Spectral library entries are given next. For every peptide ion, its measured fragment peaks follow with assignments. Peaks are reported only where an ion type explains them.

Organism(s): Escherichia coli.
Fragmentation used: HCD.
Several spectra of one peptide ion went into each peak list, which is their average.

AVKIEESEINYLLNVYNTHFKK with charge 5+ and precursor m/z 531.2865
-----
937.49:100 = y7;
632.35:86 = y10^2+;
886.45:76 = b8;
186.12:65 = internal NV-28;
575.81:65 = y9^2+;
1113.58:54 = b10;
774.43:41 = y6;
469.25:30 = y7^2+;
1036.56:29 = y8;
999.54:29 = b9;
518.78:26 = y8^2+;
214.12:22 = internal NV;
670.38:20 = b6;
1150.60:18 = y9;
567.29:18 = y9-17^2+;
660.39:18 = y5;
638.83:18 = b11^2+;
422.28:17 = y3;
541.34:17 = b5;
757.41:17 = b7;
623.84:16 = y10-17^2+;
868.44:16 = b8-18;
275.21:15 = y2;
557.30:15 = b10^2+;
327.20:15 = internal LNV;
500.28:14 = internal KIEE;
412.29:14 = b4;
559.34:13 = y4;
1276.65:10 = b11;
1096.56:10 = b10-17;
920.47:10 = y7-17
-----
Conf.: confident, 99%

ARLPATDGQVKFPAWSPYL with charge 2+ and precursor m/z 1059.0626
-----
392.22:100 = y3;
1284.71:88 = b12;
725.40:82 = b7;
833.42:61 = y7;
1009.55:60 = b10;
1137.64:58 = b11;
261.12:52 = internal PY;
863.46:44 = b16^2+;
479.25:43 = y4;
1725.92:38 = b16;
233.13:36 = internal PY-28;
1638.88:34 = b15;
1256.72:32 = a12;
981.54:30 = a10;
295.17:29 = y2;
1707.90:27 = b16-18;
980.49:25 = y8;
1452.80:25 = b14;
910.48:24 = b9;
1050.06:19 = precursor-18^2+;
819.94:17 = b15^2+;
1392.74:17 = y12;
355.18:16 = internal PAW;
1610.89:16 = a15;
993.52:15 = b18^2+;
1266.70:15 = b12-18;
159.09:15 = imm. W;
341.23:15 = b3;
854.46:12 = b16-18^2+;
642.86:12 = b12^2+;
348.16:12 = internal SPY;
1108.59:12 = y9;
169.10:11 = internal PA;
1697.92:11 = a16;
228.15:10 = b2;
185.09:9 = internal SP;
211.12:9 = b2-17;
1424.80:8 = a14;
509.32:8 = b5;
633.85:7 = b12-18^2+;
691.39:7 = b13^2+;
815.42:7 = y7-18
-----
Conf.: confident, 99%

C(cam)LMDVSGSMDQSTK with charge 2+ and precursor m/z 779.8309
-----
246.13:100 = a2;
274.12:50 = b2;
940.40:45 = y9;
1285.54:22 = y12;
520.19:21 = b4;
1154.50:19 = y11;
853.37:16 = y8;
405.16:14 = b3;
1039.47:13 = y10;
463.25:10 = y4;
133.04:10 = a1;
335.19:7 = y3;
578.28:6 = y5;
247.07:6 = internal MD;
796.35:5 = y7;
446.22:4 = y4-17;
129.10:4 = y1-18;
147.11:4 = y1;
709.32:4 = y6;
591.26:3 = a5;
375.13:3 = internal MDQ;
922.39:3 = y9-18;
360.16:2 = internal LMD;
248.16:2 = y2;
502.18:2 = b4-18;
619.26:2 = b5;
445.24:2 = y4-18;
346.14:2 = internal MDV;
1267.53:2 = y12-18;
130.09:2 = y1-17;
187.11:1 = internal VS;
230.15:1 = y2-18
-----
Conf.: confident, 99%

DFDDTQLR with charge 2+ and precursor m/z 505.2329
-----
235.11:100 = a2;
86.10:76 = imm. L/I;
120.08:64 = imm. F;
175.12:38 = y1;
517.31:21 = y4;
747.36:21 = y6;
632.33:15 = y5;
101.07:11 = imm. Q;
158.09:11 = y1-17;
84.04:10 = imm. Q-17;
88.04:10 = a1;
74.06:8 = imm. T;
263.10:7 = b2;
230.11:7 = internal TQ;
288.20:6 = y2;
271.18:4 = y2-17;
112.09:4 = imm. R-17;
416.26:4 = y3;
245.09:4 = b2-18
-----
Conf.: confident, 99%